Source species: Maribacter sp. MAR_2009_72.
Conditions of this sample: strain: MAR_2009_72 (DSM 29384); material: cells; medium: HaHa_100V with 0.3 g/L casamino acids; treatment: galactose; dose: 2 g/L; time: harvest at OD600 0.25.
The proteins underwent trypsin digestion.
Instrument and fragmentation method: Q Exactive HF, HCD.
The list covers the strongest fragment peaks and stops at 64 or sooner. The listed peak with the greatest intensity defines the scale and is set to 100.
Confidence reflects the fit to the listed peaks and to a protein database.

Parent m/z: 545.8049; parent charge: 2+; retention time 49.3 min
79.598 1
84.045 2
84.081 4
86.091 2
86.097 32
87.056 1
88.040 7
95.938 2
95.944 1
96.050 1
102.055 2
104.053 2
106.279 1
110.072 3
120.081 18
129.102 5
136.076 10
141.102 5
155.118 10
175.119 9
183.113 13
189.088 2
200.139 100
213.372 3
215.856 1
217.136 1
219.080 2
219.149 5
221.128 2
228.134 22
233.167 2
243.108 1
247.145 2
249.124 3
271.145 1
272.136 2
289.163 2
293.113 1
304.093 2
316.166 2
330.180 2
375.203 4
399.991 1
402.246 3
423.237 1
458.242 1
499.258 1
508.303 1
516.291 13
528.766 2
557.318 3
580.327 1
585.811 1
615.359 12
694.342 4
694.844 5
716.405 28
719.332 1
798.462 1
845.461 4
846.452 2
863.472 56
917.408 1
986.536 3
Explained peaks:
  175.119 y1+
  289.163 y2+
  402.246 y3+
  516.291 y4+
  615.359 y5+
  716.405 y6+
  863.472 y7+
  228.134 b2+
  375.203 b3+
  272.136 y2-NH3+
  499.258 y4-NH3+
  845.461 y7-H2O+
  846.452 y7-NH3+
  423.237 y7-H2O++
  458.242 b4-H2O+
  87.056 a1+
  200.139 a2+
  221.128 FT-CO internal
  249.124 FT internal
  86.097 imm. L/I
  120.081 imm. F
Leading candidate: NIFTVNINR
Posterior probability: 0.99
Molecular formula: C48H79N15O14 | Error: +2.0 ppm | Intensity explained: 72% | Order not fixed by the main ion series: N1-I2